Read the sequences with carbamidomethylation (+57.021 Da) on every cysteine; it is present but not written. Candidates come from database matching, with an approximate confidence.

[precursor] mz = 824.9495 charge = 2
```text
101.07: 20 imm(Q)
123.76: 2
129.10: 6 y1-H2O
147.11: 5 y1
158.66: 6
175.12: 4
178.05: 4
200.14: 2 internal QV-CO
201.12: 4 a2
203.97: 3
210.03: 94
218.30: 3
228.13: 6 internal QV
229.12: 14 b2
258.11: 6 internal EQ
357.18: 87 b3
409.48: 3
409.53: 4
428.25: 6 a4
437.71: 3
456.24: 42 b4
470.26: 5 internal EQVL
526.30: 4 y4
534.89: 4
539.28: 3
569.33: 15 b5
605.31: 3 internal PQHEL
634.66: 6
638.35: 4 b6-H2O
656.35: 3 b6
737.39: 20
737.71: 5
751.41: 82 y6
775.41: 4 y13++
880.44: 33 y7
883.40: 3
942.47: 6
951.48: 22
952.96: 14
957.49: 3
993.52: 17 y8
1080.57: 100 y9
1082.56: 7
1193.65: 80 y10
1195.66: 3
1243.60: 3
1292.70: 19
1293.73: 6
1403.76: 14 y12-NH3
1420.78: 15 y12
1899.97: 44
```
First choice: VEQVLSLEPQHELK
Posterior probability: 0.99
Modified residues: none
Chemical formula: C73H121N19O24
Theoretical neutral mass: 1647.8832 Da
Precursor mass error: +0.8 ppm
Share of listed intensity explained: 66%
Protein: Vesicle-associated membrane protein-associated protein B/C (VAPB, O95292)
Protein's organism: Homo sapiens
Measured neutral mass: 1647.884 Da

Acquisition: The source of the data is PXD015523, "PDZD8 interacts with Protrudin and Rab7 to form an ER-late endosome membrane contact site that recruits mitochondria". The origin of the sample is Homo sapiens. Recorded for this sample: strain: HCT116; material: cells; treatment: DSP crosslinking; extract: immunoprecipitation, on-bead tryptic digest. Enzymatic digestion was performed using trypsin. Run on Q Exactive Plus. Fragments with a clear isotope pattern were recalculated as singly charged ions.